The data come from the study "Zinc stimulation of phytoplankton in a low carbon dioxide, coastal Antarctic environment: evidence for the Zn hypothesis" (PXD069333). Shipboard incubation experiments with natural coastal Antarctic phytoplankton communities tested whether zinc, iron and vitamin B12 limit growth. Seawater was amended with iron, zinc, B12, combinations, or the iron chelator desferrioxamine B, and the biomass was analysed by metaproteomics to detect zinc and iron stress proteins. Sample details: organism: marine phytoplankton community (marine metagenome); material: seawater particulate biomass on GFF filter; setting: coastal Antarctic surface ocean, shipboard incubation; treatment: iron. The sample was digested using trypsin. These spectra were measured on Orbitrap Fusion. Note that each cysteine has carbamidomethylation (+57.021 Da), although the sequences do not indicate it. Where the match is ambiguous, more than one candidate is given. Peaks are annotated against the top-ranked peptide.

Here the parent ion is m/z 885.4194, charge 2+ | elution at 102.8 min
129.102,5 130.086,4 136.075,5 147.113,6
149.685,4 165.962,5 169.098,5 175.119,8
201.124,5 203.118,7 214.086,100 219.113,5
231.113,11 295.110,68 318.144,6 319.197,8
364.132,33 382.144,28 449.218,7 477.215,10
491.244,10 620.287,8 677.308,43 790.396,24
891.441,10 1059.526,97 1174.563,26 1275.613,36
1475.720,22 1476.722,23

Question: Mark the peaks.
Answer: 129.102: y1-H2O; 130.086: y1-NH3; 147.113: y1; 169.098: PA internal; 201.124: y2-NH3; 231.113: b2-CH4SO; 295.110: b2; 318.144: b3-CH4SO; 319.197: y3; 364.132: b3-H2O; 382.144: b3; 477.215: b4-H2O; 491.244: y5; 620.287: y6; 677.308: y7; 790.396: y8; 891.441: y9; 1059.526: y11; 1174.563: y12; 1275.613: y13; 1475.720: y15; 1476.722: y15+i

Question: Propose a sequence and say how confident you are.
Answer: FM[Oxidation]SLTDPATLGEGDTAK
Certainty: near certain